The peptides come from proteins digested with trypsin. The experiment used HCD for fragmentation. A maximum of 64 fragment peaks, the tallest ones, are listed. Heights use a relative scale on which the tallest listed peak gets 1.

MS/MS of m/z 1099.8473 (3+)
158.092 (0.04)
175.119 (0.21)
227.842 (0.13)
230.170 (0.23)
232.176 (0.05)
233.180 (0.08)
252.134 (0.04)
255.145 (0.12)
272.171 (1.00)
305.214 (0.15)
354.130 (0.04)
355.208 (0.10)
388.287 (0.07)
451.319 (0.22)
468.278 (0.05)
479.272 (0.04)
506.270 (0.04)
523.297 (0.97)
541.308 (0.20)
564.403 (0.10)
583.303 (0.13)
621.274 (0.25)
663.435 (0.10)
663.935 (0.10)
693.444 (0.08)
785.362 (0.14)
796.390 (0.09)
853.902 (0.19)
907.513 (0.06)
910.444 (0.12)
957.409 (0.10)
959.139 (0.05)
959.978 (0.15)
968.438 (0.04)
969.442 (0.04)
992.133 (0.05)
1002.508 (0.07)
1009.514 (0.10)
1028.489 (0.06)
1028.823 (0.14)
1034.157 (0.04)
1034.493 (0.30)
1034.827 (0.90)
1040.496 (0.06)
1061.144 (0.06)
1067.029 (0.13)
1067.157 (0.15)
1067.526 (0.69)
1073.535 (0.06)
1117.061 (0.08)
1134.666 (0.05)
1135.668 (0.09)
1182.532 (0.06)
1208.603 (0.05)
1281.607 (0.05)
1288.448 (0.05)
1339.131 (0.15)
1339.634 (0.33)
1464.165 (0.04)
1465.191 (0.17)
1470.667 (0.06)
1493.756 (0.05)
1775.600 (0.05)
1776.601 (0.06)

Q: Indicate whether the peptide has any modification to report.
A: Yes, specifically a TMTpro tag on the N-terminus, a TMTpro tag on K7 and phosphorylation on T22.

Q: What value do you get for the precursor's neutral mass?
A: Applying (m/z − 1.00728) × 3 yields 3296.520 Da.

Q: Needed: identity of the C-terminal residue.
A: Arginine, R.

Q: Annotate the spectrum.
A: 175.119 [y1]; 272.171 [y2]; 621.274 [y5]; 468.278 [b1]; 583.303 [b2]; 785.362 [b4]; 957.409 [b6]; 796.390 [b9++]; 853.902 [b10++]; 910.444 [b11++]; 959.978 [b12++]; 1009.514 [b13++]; 1067.029 [b14++]; 1281.607 [b18++]; 1339.131 [b19++]; 158.092 [y1-NH3]; 255.145 [y2-NH3]; 355.208 [y3-H3PO4]; 523.297 [y5-H3PO4]; 968.438 [y9-H3PO4]; 1182.532 [y11-H3PO4]; 1493.756 [y14-H3PO4]; 305.214 [whole tag]; 969.442 [y9-H3PO4 iso1]; 1339.634 [b19++ iso1]

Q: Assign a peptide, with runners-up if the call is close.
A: (tmtpro)-YDSDGDK(tmtpro)SDDLVVDVSNEDPAT(ph)PR
Reliability: confident
Competing matches: none found